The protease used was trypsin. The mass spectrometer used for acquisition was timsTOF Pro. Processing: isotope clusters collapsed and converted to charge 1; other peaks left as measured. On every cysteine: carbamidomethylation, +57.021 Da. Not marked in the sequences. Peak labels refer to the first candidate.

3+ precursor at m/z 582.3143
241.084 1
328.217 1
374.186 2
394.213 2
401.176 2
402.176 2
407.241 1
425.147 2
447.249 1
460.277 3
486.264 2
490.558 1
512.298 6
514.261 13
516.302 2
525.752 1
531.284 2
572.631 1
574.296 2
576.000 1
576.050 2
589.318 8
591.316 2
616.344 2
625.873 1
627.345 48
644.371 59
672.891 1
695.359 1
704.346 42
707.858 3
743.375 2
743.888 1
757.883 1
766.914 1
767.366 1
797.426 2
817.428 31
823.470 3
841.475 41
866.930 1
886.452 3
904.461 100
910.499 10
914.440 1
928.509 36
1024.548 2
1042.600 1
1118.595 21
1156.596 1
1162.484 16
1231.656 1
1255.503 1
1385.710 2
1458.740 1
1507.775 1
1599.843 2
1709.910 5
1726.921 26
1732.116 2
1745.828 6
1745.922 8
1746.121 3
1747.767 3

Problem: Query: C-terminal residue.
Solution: The residue is lysine (K).

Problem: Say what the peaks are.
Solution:
ion	m/z
y8	904.461
b5	627.345
y6	704.346
b6	841.475
b7	928.509
y7	817.428
y9	1118.595
b4	514.261
b7-H2O	910.499
y5	589.318
b8-H2O++	512.298
y4	460.277
b11++	707.858
b6-H2O	823.470
y8-H2O	886.452
y10++	616.344
a4	486.264
b12++	743.375
b3	401.176
y11++	672.891

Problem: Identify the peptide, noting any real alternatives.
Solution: RDEILK(hib)SLDEEAIK
Match confidence: fairly high, 90%
Lower-ranked matches: none found